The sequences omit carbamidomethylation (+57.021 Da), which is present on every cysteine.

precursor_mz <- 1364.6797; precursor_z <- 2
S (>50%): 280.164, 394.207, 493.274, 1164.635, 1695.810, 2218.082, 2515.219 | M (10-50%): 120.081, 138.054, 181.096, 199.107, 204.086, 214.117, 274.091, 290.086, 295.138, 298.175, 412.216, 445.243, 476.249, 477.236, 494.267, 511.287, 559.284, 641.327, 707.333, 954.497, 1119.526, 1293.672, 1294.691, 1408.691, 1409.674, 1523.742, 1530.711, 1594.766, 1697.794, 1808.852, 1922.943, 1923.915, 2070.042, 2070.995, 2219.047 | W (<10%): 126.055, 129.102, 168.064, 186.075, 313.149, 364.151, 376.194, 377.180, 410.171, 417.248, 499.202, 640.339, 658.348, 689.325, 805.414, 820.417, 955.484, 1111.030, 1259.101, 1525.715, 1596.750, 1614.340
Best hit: VNPTVFFDITADDEPLGRVSFELF
Match confidence: 0.99
Molecular formula: C127H186N28O39
Error: +0.6 ppm
Share of listed intensity explained: 70%
Protein match: Peptidyl-prolyl cis-trans isomerase A (Ppia, P17742)
Protein positions: 2-25
Measured neutral mass: 2727.345 Da
Stretches of unproven order: V1-N2, P3-T4, D8-I9, P15-L16, G17-F24
What each peak is: imm(F) (120.081), PT-H2O internal (181.096), PT internal (199.107), b2 (214.117), PTV-H2O internal (280.164), NPT-H2O internal (295.138), PTV internal (298.175), NPT internal (313.149), SFE internal (364.151), b4-H2O (394.207), FFD internal (410.171), b4 (412.216), PTVF internal (445.243), b5-H2O (493.274), b5 (511.287), b6-H2O (640.339), b6-NH3 (641.327), b6 (658.348), PTVFFD internal (707.333), b7 (805.414), y8 (954.497), y10 (1164.635), y11 (1293.672), y12 (1408.691), y13 (1523.742), y14 (1594.766), y15 (1695.810), y17 (1923.915), y18 (2070.995), y19 (2218.082), y22 (2515.219)

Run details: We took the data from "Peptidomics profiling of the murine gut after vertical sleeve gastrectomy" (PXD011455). The sample analysed here came from Mus musculus. The sample: extract: 80% acetonitrile supernatant, HLB solid phase extraction, reduced and alkylated peptides. Was there a digestion step? No, the peptides were measured without protease treatment. Analysis was carried out on Q Exactive.